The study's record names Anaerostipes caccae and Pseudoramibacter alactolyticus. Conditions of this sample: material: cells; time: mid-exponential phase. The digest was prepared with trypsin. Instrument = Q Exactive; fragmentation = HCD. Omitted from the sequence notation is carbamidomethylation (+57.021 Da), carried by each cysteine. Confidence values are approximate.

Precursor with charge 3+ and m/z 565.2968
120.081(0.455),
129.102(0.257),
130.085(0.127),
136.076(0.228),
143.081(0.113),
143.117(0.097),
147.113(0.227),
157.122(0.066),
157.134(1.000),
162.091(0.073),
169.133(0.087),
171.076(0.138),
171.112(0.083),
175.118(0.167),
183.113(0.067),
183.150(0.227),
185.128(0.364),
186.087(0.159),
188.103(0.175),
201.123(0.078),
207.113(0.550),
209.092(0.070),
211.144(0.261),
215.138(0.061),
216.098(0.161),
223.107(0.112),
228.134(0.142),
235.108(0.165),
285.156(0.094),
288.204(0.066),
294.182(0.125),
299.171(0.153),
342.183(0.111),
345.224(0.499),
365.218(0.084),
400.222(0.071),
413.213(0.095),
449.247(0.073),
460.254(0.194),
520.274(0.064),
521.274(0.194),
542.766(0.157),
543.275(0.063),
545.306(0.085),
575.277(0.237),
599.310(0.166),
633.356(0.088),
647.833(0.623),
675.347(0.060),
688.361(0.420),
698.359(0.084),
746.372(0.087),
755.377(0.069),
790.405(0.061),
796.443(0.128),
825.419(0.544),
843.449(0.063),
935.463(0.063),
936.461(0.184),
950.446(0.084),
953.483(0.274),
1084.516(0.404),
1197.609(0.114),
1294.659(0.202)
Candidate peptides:
- ALNTPLMQHLDDIGR (confidence 99%)
Modifications: none; Chemical formula: C72H120N22O23S; Error: +4.0 ppm; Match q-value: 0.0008; Protein match: Probable nitronate monooxygenase (HMP0721_1893, E6MIQ8); Residues: 277-291; Protein's organism: Pseudoramibacter alactolyticus; Precursor neutral mass: 1692.869 Da; Residues the ladder does not order: A1-L2, I13-G14
Annotation: 143.117 [int IG-CO] | 157.134 [a2] | 171.112 [int IG] | 175.118 [y1] | 183.150 [int PL-CO] | 185.128 [b2] | 188.103 [int NT-CO] | 211.144 [int PL] | 216.098 [int NT] | 228.134 [int LN] | 299.171 [b3] | 342.183 [int PLM] | 345.224 [y3] | 400.222 [b4] | 413.213 [y7^2] | 460.254 [y4] | 542.766 [y9^2] | 575.277 [y5] | 599.310 [y10^2] | 647.833 [y11^2] | 688.361 [y6] | 698.359 [y12^2] | 746.372 [y13-H2O^2] | 755.377 [y13^2] | 825.419 [y7] | 935.463 [y8-H2O] | 936.461 [y8-NH3] | 953.483 [y8] | 1084.516 [y9] | 1197.609 [y10] | 1294.659 [y11]